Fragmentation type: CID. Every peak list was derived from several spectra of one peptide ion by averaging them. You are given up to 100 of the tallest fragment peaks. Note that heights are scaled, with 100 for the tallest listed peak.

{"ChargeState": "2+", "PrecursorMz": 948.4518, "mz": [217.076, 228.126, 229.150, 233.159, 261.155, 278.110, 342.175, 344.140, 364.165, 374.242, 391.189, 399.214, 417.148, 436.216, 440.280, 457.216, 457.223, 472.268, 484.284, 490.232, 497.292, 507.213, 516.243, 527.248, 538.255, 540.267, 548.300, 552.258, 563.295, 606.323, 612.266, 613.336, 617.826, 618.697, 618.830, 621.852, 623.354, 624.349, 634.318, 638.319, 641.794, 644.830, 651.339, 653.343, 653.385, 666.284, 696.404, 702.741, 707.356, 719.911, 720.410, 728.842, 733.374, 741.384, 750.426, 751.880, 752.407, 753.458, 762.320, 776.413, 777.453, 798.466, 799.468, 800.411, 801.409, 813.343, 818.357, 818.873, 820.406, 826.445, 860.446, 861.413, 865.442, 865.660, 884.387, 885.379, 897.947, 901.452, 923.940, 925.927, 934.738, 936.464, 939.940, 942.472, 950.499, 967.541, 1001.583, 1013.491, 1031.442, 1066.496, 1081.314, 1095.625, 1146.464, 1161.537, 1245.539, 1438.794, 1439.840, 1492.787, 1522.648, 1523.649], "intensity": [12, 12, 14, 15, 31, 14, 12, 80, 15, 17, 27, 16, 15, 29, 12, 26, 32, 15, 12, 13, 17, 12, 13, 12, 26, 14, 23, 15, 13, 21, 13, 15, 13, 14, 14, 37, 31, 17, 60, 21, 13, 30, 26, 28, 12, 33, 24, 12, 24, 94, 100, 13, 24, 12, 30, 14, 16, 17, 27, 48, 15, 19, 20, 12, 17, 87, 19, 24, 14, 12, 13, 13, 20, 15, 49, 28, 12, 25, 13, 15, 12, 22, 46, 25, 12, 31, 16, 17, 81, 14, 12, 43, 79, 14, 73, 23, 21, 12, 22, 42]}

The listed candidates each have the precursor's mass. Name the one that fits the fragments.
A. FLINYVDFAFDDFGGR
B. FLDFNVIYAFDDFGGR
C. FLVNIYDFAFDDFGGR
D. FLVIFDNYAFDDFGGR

It is A, FLINYVDFAFDDFGGR.

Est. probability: 99%
Peaks accounted for: 813.343 (y7), 1031.442 (y9), 1146.464 (y10), 1245.539 (y11), 634.318 (b5-NH3), 884.387 (y8), 939.940 (parent-NH3^2), 666.284 (y6), 261.155 (b2), 623.354 (a5), 750.426 (b6), 436.216 (y4), 885.379 (y8 isotope), 391.189 (internal-INY), 651.339 (b5), 818.873 (y14^2 isotope), 733.374 (b6-NH3), 1522.648 (y13), 865.442 (b7), 818.357 (y14^2), 374.242 (b3), 624.349 (a5 isotope), 233.159 (a2), 1066.496 (b9-NH3), 516.243 (y9^2), 507.213 (y9-H2O^2)